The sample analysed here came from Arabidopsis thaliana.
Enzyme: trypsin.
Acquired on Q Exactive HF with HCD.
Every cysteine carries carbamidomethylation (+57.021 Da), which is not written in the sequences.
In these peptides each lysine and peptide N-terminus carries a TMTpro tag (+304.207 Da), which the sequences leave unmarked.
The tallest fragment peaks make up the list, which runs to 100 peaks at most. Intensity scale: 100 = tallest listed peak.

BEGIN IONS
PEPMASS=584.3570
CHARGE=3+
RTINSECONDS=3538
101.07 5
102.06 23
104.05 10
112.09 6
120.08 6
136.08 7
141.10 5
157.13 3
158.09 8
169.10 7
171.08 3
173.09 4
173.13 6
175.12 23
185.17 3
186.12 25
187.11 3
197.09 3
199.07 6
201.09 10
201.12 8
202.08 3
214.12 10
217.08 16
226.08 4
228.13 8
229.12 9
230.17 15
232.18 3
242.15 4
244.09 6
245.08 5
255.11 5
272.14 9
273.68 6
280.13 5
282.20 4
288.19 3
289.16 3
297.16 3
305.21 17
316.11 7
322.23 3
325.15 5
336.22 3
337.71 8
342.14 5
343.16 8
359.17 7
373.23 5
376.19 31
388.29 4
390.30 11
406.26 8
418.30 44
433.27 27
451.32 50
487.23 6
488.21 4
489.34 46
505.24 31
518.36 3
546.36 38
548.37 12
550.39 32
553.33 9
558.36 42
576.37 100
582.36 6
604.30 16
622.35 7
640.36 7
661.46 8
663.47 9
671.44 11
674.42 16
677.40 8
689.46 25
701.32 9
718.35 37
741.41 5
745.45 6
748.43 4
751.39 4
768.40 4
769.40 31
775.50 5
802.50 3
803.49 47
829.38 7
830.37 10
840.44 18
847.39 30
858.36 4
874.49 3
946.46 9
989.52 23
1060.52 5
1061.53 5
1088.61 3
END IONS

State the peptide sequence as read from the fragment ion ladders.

The precursor has m/z 584.3570 and charge 3+, which gives a neutral mass of 1750.049 Da.

From the C-terminus, the y series, with water plus one proton (19.018) as its origin:
y1 451.32: +432.30 = K(+304.21)
y2 550.39: +99.07 = V
y3 663.47: +113.08 = L/I
From the last y ion to the whole peptide (MH+): 1087.59 = a gap, not read here

b ions read from the N-terminal end; the starting point is a proton (1.007):
b1 433.27: +432.26 = Q with the terminal +304.21
b2 546.36: +113.09 = L/I
b3 674.42: +128.06 = Q
b4 745.45: +71.03 = A
b5 874.49: +129.04 = E
b6 989.52: +115.03 = D

Between the cleavages of b 989.52 and y 663.47, by the precursor mass: 99.07 = V

This spectrum was matched to QLQAEDVIVK, which has a computed mass of 1750.049 Da. Caveat: nothing in these steps tells L from I.

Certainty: near certain, 99%
Interpreted peaks: 101.07 Q immonium, 102.06 E immonium, 305.21 whole tag, 433.27 b1, 451.32 y1, 518.36 a2, 546.36 b2, 550.39 y2, 663.47 y3, 674.42 b3, 745.45 b4, 874.49 b5, 989.52 b6